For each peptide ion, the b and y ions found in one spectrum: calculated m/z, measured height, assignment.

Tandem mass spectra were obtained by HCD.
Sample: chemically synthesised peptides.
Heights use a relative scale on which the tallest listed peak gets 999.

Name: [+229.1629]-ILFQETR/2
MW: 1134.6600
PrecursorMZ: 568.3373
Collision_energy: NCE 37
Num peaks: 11
175.119 420 y1+
276.167 999 y2+
343.254 460 b1+
405.209 20 y3+
456.338 519 b2+
533.268 60 y4+
603.407 420 b3+
680.336 150 y5+
731.465 350 b4+
793.420 370 y6+
860.508 380 b5+

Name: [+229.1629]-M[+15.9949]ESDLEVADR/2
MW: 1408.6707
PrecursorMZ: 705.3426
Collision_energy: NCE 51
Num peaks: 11
175.119 999 y1+
290.146 70 y2+
361.183 80 y3+
377.206 10 b1+
460.251 210 y4+
589.294 20 y5+
702.378 230 y6+
708.307 50 b4+
817.405 50 y7+
904.437 30 y8+
1033.480 20 y9+

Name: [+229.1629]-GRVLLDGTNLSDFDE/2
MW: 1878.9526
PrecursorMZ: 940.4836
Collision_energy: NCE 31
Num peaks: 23
148.060 20 y1+
263.087 80 y2+
410.156 50 y3+
443.293 20 b2+
521.316 10 b8++
542.361 20 b3+
578.338 130 b9++
612.215 30 y5+
634.880 150 b10++
655.445 50 b4+
678.396 110 b11++
725.299 20 y6+
735.909 999 b12++
768.529 160 b5+
809.444 140 b13++
839.342 10 y7+
866.957 639 b14++
883.556 609 b6+
997.411 80 y9+
1041.625 20 b8+
1155.668 30 b9+
1268.752 20 b10+
1470.811 30 b12+

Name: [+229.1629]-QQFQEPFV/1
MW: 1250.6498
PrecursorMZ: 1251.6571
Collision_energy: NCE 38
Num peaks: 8
265.155 80 y2+
358.229 959 b1+
362.207 100 y3+
486.287 999 b2+
633.356 539 b3+
761.414 649 b4+
890.457 260 b5+
987.510 20 b6+

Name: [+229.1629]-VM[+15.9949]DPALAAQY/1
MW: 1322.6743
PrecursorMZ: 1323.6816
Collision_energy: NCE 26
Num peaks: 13
329.239 70 b1+
476.274 70 b2+
565.298 10 y5+
591.301 999 b3+
688.354 20 b4+
733.388 150 y7+
759.391 170 b5+
848.415 10 y8+
872.475 440 b6+
943.512 529 b7+
995.450 30 y9+
1014.549 410 b8+
1142.608 410 b9+

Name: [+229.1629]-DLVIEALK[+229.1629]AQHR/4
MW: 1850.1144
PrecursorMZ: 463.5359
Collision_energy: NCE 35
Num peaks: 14
175.119 160 y1+
312.178 70 y2+
345.197 320 b1+
434.769 220 y5++
458.281 729 b2+
491.311 290 y6++
511.274 110 y4+
526.830 749 y7++
557.350 999 b3+
591.351 879 y8++
647.893 440 y9++
670.434 230 b4+
799.476 80 b5+
870.513 60 b6+

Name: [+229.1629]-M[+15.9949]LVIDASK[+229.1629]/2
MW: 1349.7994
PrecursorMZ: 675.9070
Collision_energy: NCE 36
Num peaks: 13
376.276 240 y1+
377.206 260 b1+
463.308 240 y2+
490.290 160 b2+
534.345 999 y3+
589.358 210 b3+
649.372 500 y4+
702.442 70 b4+
762.456 529 y5+
817.469 160 b5+
861.524 290 y6+
888.506 20 b6+
974.608 240 y7+

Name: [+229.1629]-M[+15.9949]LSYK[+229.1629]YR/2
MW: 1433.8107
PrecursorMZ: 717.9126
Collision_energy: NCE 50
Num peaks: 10
175.119 999 y1+
338.182 230 y2+
377.206 90 b1+
429.755 150 y4++
490.290 40 b2+
549.325 90 b5++
695.440 80 y3+
858.503 220 y4+
945.536 120 y5+
1058.620 160 y6+

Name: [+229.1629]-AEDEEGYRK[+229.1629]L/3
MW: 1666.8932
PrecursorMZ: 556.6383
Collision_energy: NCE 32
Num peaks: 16
301.207 30 b1+
323.234 10 y3++
404.766 10 y4++
430.250 70 b2+
433.276 769 y5++
489.360 170 y2+
497.798 689 y6++
545.277 659 b3+
562.319 999 y7++
590.278 60 b8++
619.833 90 y8++
674.319 390 b4+
684.354 60 y9++
803.362 220 b5+
860.383 100 b6+
1023.447 20 b7+

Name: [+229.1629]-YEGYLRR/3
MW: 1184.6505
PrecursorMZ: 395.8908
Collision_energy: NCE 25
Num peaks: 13
175.119 470 y1+
222.656 60 y3++
304.187 30 y4++
331.220 50 y2+
332.698 999 y5++
393.234 230 b1+
397.219 70 y6++
444.304 50 y3+
506.277 400 b6++
522.276 539 b2+
579.298 519 b3+
742.361 220 b4+
855.445 50 b5+